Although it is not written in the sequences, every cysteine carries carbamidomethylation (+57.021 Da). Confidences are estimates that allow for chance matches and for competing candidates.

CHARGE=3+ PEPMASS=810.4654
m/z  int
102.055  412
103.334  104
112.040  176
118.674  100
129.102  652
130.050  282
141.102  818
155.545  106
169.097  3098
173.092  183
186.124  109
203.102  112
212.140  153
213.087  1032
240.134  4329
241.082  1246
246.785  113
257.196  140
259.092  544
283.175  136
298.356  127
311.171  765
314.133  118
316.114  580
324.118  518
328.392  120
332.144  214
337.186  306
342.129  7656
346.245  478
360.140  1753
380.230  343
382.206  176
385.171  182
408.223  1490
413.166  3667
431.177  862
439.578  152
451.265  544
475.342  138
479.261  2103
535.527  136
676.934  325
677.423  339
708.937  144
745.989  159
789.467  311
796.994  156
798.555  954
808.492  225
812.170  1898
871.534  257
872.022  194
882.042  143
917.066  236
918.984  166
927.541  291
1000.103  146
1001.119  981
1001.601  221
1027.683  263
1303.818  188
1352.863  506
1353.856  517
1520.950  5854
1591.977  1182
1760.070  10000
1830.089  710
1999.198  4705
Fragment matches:
* 346.245 = y3+ +KAK
* 798.555 = y7+
* 1352.863 = y12+
* 676.934 = y12++
* 1520.950 = y14+ +PA
* 1591.977 = y15+ +A
* 1760.070 = y17+ +PA
* 1999.198 = y20+ +PAA
* 1000.103 = y20++
* 130.050 = b1+ +[Acetyl]-S
* 259.092 = b2+ +E
* 360.140 = b3+ +T
* 431.177 = b4+ +A
* 129.102 = y1-H2O+
* 871.534 = y17-H2O++
* 872.022 = y17-NH3++
* 241.082 = b2-H2O+
* 342.129 = b3-H2O+
* 413.166 = b4-H2O+
* 102.055 = a1+
* 332.144 = a3+
* 141.102 = int. AP-CO
* 169.097 = int. AP
* 173.092 = int. TA
* 240.134 = int. APA
* 257.196 = int. KK
* 311.171 = int. APAA
* 337.186 = int. PAAP
* 408.223 = int. PAAPA
* 479.261 = int. PAAPAA
* 1353.856 = y12+ 13C
Call: [Acetyl]-SETAPAAPAAPAPVEKTPVKKKAK
How sure: 90%
Mods: acetylation on the N-terminus
Explained intensity: 83%
Cleavages seen: 10 of 23
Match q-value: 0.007
Organism: Mus musculus
Measured neutral mass: 2428.374 Da
Residues the ladder does not order: P5-A7, P8-A9, P11-A12, P13-T17, P18-K21, K22-K24

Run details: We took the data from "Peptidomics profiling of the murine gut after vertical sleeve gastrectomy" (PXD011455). Organism of origin: Mus musculus. Conditions of this sample: extract: 80% acetonitrile supernatant, HLB solid phase extraction, reduced and alkylated peptides. Sample preparation did not include digestion with a protease. Measurements were performed with Q Exactive as the instrument.